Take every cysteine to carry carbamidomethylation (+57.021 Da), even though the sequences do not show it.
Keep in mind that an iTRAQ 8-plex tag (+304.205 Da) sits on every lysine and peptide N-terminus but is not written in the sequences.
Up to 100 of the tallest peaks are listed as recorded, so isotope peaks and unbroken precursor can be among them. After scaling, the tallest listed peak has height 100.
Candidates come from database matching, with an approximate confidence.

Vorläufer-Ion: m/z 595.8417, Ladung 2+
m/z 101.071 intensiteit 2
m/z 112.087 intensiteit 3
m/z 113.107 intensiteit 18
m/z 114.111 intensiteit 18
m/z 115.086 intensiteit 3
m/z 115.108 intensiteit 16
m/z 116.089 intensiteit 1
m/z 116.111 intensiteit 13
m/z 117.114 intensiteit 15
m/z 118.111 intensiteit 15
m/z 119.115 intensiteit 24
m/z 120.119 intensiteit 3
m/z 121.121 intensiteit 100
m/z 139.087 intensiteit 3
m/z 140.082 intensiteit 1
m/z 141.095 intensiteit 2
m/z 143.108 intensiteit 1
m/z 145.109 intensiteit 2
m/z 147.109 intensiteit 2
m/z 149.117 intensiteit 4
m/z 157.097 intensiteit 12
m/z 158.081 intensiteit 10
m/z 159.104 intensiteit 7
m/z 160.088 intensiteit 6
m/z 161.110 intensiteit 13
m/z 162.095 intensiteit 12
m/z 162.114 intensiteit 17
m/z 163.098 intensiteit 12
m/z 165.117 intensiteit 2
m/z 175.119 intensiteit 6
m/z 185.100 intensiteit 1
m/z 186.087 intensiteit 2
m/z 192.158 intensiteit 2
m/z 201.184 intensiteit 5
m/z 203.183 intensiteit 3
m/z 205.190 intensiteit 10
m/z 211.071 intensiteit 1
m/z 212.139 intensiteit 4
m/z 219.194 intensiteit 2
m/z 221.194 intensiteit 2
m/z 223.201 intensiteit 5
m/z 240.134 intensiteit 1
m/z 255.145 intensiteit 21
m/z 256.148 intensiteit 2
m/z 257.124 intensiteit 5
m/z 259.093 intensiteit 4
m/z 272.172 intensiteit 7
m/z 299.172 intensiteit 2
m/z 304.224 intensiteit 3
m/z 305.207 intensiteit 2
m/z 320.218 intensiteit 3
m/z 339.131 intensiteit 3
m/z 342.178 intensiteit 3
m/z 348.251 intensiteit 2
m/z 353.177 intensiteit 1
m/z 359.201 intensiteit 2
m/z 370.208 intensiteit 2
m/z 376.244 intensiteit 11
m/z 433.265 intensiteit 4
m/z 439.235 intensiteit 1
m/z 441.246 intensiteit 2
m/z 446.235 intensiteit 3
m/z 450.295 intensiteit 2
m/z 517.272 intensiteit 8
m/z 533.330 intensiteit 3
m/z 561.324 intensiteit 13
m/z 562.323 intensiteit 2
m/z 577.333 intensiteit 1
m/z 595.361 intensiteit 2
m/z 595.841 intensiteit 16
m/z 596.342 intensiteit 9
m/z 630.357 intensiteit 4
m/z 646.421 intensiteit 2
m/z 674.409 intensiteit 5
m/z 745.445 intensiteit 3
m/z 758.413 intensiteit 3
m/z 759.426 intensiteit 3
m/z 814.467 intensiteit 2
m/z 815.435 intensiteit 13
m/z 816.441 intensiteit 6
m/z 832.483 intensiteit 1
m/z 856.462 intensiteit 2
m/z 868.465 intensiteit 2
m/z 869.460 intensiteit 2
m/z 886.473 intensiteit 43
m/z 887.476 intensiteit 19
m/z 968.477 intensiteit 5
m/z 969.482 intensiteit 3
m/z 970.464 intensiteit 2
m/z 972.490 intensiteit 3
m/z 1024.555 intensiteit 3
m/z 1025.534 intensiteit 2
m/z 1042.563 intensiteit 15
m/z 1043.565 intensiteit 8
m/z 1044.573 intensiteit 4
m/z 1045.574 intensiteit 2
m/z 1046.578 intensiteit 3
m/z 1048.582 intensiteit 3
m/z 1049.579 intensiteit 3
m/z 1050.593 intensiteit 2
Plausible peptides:
* AGQIASSPR (firm)
PTMs: only the fixed ones | Chemical formula: C43[13C]7H87N16[15N]O16 | Theoretical neutral mass: 1189.6722 Da | Explained intensity: 55% | Bonds covered: 8 of 8 | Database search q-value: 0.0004 | Protein match: Photosystem I iron-sulfur center (psaC, A0T0L2) | Measured neutral mass: 1189.669 Da
Labelled peaks: 101.071 imm Q | 112.087 imm R-NH3 | 113.107 reporter ion | 114.111 reporter ion | 115.108 reporter ion | 116.111 reporter ion | 117.114 reporter ion | 118.111 reporter ion | 119.115 reporter ion | 120.119 reporter ion | 121.121 reporter ion | 175.119 y1 | 255.145 y2-NH3 | 256.148 y2-NH3 isotope | 272.172 y2 | 299.172 internal-GQI | 342.178 y3-NH3 | 348.251 a1 | 359.201 y3 | 370.208 internal-GQIA | 376.244 b1 | 433.265 b2 | 446.235 y4 | 517.272 y5 | 533.330 a3 | 561.324 b3 | 562.323 b3 isotope | 595.841 parent^2+ | 596.342 parent^2+ isotope | 630.357 y6 | 646.421 a4 | 674.409 b4 | 745.445 b5 | 758.413 y7 | 814.467 b6-H2O | 815.435 y8 | 816.441 y8 isotope | 832.483 b6

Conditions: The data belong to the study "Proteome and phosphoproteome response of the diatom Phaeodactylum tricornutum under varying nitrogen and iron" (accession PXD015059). Taxonomy: Phaeodactylum tricornutum. Recorded for this sample: material: cells. Proteins were cut into peptides with trypsin. Measurements were performed with LTQ Orbitrap Velos as the instrument.